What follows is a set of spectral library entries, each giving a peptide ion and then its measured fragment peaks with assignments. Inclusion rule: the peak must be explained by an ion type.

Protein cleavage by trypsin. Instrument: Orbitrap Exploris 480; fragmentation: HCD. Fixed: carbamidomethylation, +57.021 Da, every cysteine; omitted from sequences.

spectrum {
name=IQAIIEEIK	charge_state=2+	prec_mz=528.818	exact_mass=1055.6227
Peak m/z;height;Annotation
101.071;3;immonium Q
129.102;16;y1-H2O
130.086;6;y1-NH3
147.112;13;y1
157.133;4;internal AI-CO
185.129;5;internal AI
200.102;3;internal QA
214.154;5;a2
225.123;18;b2-NH3
242.149;51;b2
260.196;10;y2
296.159;3;b3-NH3
298.210;3;internal AII
313.186;18;b3
371.231;4;y3-H2O
372.175;8;internal IEE
389.238;5;y3
409.244;3;b4-NH3
427.255;4;internal AIIE
463.270;9;y8-H2O++
485.262;5;internal IIEE
518.281;12;y4
631.365;23;y5
744.450;20;y6
815.486;100;y7
926.517;18;y8-NH3
943.542;16;y8
}
Certainty: 99%

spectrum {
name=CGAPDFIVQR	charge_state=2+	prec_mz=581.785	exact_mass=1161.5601
Peak m/z;height;Annotation
120.081;5;immonium F
133.043;8;a1
169.097;2;internal AP
175.119;12;y1
185.092;2;internal PD-CO
190.064;5;a2
213.087;8;internal PD
218.059;48;b2
261.101;6;a3
289.096;67;b3
303.176;5;y2
360.154;4;internal PDF
402.245;11;y3
437.742;16;y7++
515.331;8;y4
572.779;3;precursor-H2O++
573.286;3;precursor-H2O++ isotope
662.398;22;y5
777.426;12;y6
857.448;3;y7-NH3
874.476;100;y7
945.516;9;y8
1002.538;7;y9
}
Certainty: 99%